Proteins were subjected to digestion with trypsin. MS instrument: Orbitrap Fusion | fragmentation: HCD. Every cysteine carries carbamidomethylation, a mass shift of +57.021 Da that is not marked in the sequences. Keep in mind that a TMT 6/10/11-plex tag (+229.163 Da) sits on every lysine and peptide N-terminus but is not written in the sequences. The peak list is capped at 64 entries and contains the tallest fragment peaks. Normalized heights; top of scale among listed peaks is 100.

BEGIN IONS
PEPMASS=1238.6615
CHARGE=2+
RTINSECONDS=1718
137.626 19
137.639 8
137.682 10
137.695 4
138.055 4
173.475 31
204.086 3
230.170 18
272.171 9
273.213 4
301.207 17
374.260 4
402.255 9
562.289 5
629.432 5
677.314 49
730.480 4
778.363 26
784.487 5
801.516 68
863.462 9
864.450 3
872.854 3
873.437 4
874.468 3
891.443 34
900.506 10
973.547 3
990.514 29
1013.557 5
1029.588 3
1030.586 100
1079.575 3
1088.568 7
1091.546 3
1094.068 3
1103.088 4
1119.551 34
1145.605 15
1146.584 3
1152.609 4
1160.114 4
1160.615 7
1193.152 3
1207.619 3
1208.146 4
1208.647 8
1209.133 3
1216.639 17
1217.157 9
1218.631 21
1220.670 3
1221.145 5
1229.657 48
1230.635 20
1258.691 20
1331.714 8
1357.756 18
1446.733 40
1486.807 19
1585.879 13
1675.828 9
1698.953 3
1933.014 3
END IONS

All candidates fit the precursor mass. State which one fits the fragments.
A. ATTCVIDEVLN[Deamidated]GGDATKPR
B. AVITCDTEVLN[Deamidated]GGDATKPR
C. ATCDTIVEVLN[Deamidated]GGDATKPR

Option: C; peptide: ATCDTIVEVLN[Deamidated]GGDATKPR.

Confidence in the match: 99%
Ion assignments: 230.170 cleaved tag, 272.171 y(2), 273.213 a(1), 301.207 b(1), 374.260 a(2), 402.255 b(2), 562.289 b(3), 629.432 y(3), 677.314 b(4), 730.480 y(4), 778.363 b(5), 784.487 y(5)-NH3, 801.516 y(5), 873.437 b(6)-H2O, 891.443 b(6), 900.506 y(15)++, 973.547 y(7), 990.514 b(7), 1013.557 y(8)-NH3, 1030.586 y(8), 1079.575 y(18)-H2O++, 1088.568 y(18)++, 1094.068 b(17)-H2O++, 1103.088 b(17)++, 1119.551 b(8), 1145.605 y(9), 1218.631 b(9), 1229.657 p-H2O++, 1258.691 y(10), 1331.714 b(10), 1357.756 y(11), 1446.733 b(11), 1486.807 y(12), 1585.879 y(13), 1675.828 b(14), 1698.953 y(14)